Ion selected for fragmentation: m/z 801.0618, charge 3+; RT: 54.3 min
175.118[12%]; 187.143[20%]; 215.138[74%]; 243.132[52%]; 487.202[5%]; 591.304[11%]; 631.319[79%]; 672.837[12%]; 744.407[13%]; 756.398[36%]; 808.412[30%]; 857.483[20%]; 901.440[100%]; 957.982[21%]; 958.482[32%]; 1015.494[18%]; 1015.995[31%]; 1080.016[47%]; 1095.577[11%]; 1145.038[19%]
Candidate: IEEDLGETAVYPGRDAFYSIR (90%)
PTMs: none
Chemical formula: C107H161N27O36
Precursor error: +1.6 ppm
Bond coverage: 9 of 20
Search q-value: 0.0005
Residues whose order the peaks leave open: I1-E2, G6-E7, T8-V10, P12-D15, A16-I20
Ion assignments:
y1: 175.118
y6: 756.398
y10^2: 591.304
y11^2: 672.837
y14^2: 808.412
y16^2: 901.440
y17^2: 957.982
y18^2: 1015.494
y19^2: 1080.016
b2: 243.132
b4: 487.202
a2: 215.138
y17^2 13C: 958.482
y18^2 13C: 1015.995

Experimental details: The digest was prepared with trypsin. Tandem mass spectra were obtained on Q Exactive HF.